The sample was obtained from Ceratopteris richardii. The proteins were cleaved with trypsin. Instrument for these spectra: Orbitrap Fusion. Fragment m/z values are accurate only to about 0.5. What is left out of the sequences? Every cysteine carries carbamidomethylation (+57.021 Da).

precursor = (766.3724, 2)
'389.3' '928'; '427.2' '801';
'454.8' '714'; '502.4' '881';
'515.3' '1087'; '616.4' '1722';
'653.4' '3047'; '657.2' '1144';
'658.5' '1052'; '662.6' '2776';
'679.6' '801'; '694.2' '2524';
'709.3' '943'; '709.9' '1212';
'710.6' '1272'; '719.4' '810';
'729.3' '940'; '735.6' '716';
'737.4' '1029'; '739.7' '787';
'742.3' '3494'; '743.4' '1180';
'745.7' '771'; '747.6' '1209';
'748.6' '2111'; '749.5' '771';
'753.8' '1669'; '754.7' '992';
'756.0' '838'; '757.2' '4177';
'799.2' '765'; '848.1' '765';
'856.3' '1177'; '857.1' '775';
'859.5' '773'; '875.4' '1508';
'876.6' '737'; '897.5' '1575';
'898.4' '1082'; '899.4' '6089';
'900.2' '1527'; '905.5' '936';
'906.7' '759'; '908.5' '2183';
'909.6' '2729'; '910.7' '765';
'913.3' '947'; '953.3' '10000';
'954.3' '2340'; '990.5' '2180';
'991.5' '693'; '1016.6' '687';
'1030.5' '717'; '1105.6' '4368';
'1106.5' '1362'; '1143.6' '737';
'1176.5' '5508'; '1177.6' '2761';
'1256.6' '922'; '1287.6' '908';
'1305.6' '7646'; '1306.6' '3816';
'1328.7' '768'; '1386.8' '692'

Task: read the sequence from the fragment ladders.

Precursor neutral mass is 1530.730 Da (m/z 766.3724, charge state 2+).

With water plus a proton (19.018) as the starting point, the y ladder from the C-terminus reads:
y ion 389.3: +370.3 = residues left unassigned
y ion 502.4: +113.1 = L/I
y ion 875.4: +373.0 = residues left unassigned
y ion 990.5: +115.1 = D
y ion 1105.6: +115.1 = D
y ion 1176.5: +70.9 = A
y ion 1305.6: +129.1 = E
Beyond the last y ion, up to the whole peptide (MH+): 226.1 = a gap, perhaps E + P, or L/I + L/I

Starting from a proton (1.007), the b series reads from the N-terminus:
b ion 427.2: +426.2 = residues left unassigned
b ion 1030.5: +603.3 = residues left unassigned
b ion 1143.6: +113.1 = L/I
b ion 1256.6: +113.0 = L/I
What remains between the final b ion and the whole peptide (MH+, less water)? 257.1 = a gap, perhaps A + W, or C(+57.02) + P, or E + K/Q, or R + T

So far the sequence reads [gap 226.1]EADD[gap 373.0]LL[gap 257.1], with masses in place of the unread parts. L is written for L/I.

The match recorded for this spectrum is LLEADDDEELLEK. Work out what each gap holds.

LL weighs 226.168, for the gap of 226.1.
DEE weighs 373.112, for the gap of 373.0.
EK weighs 257.138, for the gap of 257.1.
Calculated mass 1530.730 Da; observed 1530.730 Da.

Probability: 99%
Fragment ions: y3 = 389.3; b4 = 427.2; y4 = 502.4; y11(2+) = 653.4; y12(2+) = 709.9; parent-18(2+) = 757.2; y7 = 875.4; y8 = 990.5; y8 iso1 = 991.5; b9 = 1030.5; y9 = 1105.6; y9 iso1 = 1106.5; b10 = 1143.6; y10 = 1176.5; y10 iso1 = 1177.6; b11 = 1256.6; y11-18 = 1287.6; y11 = 1305.6; y11 iso1 = 1306.6